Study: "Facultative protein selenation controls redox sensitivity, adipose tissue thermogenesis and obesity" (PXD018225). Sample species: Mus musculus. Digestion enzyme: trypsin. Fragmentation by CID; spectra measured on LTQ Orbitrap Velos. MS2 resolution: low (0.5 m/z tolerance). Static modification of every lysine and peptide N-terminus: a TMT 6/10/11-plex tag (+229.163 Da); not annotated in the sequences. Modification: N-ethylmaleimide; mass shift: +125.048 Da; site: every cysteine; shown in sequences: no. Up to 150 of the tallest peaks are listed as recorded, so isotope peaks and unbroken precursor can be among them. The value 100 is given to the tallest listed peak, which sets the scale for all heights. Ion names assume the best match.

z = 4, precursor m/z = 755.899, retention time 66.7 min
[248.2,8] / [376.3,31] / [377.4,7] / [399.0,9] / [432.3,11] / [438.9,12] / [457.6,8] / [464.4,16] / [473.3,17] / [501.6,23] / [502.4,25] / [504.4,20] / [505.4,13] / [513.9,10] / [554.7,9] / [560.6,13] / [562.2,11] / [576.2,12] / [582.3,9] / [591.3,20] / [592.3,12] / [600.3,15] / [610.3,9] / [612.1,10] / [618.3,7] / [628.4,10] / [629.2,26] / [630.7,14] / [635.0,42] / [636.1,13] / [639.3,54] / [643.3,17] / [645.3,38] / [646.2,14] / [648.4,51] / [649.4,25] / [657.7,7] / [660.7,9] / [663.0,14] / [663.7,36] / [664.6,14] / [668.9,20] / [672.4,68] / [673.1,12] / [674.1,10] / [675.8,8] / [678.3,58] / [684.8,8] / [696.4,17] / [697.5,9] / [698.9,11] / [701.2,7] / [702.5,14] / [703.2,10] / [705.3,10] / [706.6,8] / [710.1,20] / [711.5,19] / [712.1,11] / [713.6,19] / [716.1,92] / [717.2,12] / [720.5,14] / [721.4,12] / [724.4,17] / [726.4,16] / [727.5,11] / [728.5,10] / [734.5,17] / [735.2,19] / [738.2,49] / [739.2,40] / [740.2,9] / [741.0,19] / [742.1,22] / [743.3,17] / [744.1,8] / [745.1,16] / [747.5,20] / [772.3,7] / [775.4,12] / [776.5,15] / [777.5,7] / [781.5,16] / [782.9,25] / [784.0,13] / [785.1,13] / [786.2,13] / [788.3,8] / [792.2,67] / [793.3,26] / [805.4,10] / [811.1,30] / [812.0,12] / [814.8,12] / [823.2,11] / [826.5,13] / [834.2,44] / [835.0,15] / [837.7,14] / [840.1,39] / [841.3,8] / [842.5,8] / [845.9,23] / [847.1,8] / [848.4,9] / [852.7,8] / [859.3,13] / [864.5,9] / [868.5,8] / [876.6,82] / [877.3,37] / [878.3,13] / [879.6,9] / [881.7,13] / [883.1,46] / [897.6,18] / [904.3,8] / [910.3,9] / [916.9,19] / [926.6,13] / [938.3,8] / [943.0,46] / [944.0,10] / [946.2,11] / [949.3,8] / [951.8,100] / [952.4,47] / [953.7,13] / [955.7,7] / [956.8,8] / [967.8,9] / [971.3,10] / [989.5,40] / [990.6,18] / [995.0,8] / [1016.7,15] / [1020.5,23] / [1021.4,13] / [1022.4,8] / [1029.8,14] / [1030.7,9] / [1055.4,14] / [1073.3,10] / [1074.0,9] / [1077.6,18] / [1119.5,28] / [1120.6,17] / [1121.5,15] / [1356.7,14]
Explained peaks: y1+ = 376.3, y2+ = 504.4, y3+ = 591.3, y4+ = 648.4, y5+ = 876.6, y6+ = 989.5, y14++ = 951.8, y14+++ = 635.0, y16++ = 1029.8, b2+ = 432.3, b5+ = 775.4, b8+ = 1020.5, b9+ = 1119.5, b16+++ = 645.3, b17++ = 1016.7, b17+++ = 678.3, b18++ = 1073.3, b18+++ = 716.1, b20+++ = 811.1, b21+++ = 840.1, y1+ 13C = 377.4, y4+ 13C = 649.4, y6+ 13C = 990.6, b8+ 13C = 1021.4, b9+ 13C = 1120.6
Proposed peptides:
- TTPMDSTGVPHVLEHTVLCGSQK (near certain)
Modifications: only the fixed ones; Share of listed intensity explained: 30%; Bond coverage: 12 of 22; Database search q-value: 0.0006; Species: Mus musculus; Order not shown by the fragments: T1-T2, P3-D5, S6-T7, P10-T16